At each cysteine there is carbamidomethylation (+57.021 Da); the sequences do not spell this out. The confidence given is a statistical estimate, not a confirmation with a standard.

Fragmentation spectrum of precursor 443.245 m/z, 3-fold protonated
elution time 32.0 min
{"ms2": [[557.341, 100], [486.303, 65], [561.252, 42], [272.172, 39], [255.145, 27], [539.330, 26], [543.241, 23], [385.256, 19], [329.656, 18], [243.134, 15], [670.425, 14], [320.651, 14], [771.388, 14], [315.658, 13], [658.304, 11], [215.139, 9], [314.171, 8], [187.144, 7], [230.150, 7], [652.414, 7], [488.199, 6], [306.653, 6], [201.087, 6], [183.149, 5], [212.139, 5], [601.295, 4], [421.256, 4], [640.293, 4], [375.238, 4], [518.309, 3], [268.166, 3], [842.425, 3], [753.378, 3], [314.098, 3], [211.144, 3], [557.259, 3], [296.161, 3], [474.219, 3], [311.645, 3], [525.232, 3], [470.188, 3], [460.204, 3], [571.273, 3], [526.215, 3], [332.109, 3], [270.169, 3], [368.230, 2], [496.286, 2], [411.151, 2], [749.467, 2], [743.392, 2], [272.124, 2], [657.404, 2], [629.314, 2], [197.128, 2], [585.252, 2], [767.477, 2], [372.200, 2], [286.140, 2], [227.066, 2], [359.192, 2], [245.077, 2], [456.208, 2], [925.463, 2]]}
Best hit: TKEDSPLATLPR
Estimated confidence: 0.99
Modifications: none; Theoretical neutral mass: 1326.7143 Da; Matched intensity: 83%; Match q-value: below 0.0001; Protein: NADH dehydrogenase [ubiquinone] iron-sulfur protein 4, mitochondrial (CTHT_0039340, G0S3Y7); Precursor neutral mass: 1326.713 Da; Residues the ladder does not order: T1-K2, P11-R12
Ion assignments:
| m/z | ion |
|---|---|
| 183.149 | int PL-CO |
| 187.144 | int TL-CO |
| 197.128 | int TL-H2O |
| 211.144 | int PL |
| 212.139 | b2-H2O |
| 215.139 | int TL |
| 227.066 | int ED-H2O |
| 230.150 | b2 |
| 245.077 | int ED |
| 255.145 | y2-NH3 |
| 270.169 | y5-H2O++ |
| 272.124 | b5-H2O++ |
| 272.172 | y2 |
| 314.098 | int EDS-H2O |
| 320.651 | b6-H2O++ |
| 329.656 | b6++ |
| 332.109 | int EDS |
| 359.192 | b3 |
| 368.230 | y3-NH3 |
| 375.238 | y7-H2O++ |
| 385.256 | y3 |
| 456.208 | b4-H2O |
| 460.204 | int KEDS |
| 474.219 | b4 |
| 486.303 | y4 |
| 539.330 | y5-H2O |
| 543.241 | b5-H2O |
| 557.341 | y5 |
| 561.252 | b5 |
| 640.293 | b6-H2O |
| 652.414 | y6-H2O |
| 658.304 | b6 |
| 670.425 | y6 |
| 743.392 | a7 |
| 749.467 | y7-H2O |
| 753.378 | b7-H2O |
| 767.477 | y7 |
| 771.388 | b7 |
| 842.425 | b8 |
| 925.463 | b9-H2O |

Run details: This sample is of Thermochaetoides thermophila origin. Experimental condition: material: purified mitochondrial complex I. Proteolysis: trypsin. Peptides were fragmented with HCD and the spectra were recorded on Orbitrap Fusion Lumos.